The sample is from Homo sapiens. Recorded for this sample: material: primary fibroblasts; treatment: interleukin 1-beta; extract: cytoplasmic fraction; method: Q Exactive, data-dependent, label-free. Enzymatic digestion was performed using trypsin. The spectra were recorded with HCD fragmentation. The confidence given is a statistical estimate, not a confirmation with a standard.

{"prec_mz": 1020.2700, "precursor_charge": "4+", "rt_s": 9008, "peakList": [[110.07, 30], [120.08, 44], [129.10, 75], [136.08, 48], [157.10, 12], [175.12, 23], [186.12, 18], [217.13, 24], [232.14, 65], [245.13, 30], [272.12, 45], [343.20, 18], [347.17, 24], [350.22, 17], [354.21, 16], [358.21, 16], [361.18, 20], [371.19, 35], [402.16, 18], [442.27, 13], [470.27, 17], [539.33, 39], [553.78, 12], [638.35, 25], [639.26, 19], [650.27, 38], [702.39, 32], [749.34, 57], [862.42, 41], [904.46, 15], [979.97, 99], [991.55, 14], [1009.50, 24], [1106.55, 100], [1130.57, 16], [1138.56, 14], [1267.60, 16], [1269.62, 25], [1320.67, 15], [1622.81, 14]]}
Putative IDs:
  GVDVVVGGHSNTFLYTGNPPSKEVPAGKYPFIVTSDDGR via the M+1 peak | 0.85
Modifications: none | Molecular formula: C183H278N48O58 | Monoisotopic mass: 4076.0280 Da | Intensity explained: 73% | Bonds covered: 15 of 38 | Protein's organism: Homo sapiens | Neutral mass: 4077.051 Da (M+1 peak) | Order not fixed by the main ion series: G1-V2, V6-F13, L14-N18, P19-V24, P25-Y29, T34-D36
Ion assignments: 110.07 (immonium H) | 120.08 (immonium F) | 129.10 (a2) | 136.08 (immonium Y) | 157.10 (b2) | 175.12 (y1) | 186.12 (int(GK)) | 217.13 (int(PF-CO)) | 232.14 (y2) | 245.13 (int(PF)) | 272.12 (b3) | 343.20 (a4) | 347.17 (y3) | 354.21 (int(PAGK)) | 358.21 (int(PFI)) | 371.19 (b4) | 470.27 (b5) | 553.78 (y10++) | 638.35 (int(PPSKEV)) | 650.27 (y6) | 749.34 (y7) | 862.42 (y8) | 1009.50 (y9) | 1106.55 (y10) | 1130.57 (y21++) | 1269.62 (b13) | 1622.81 (y15)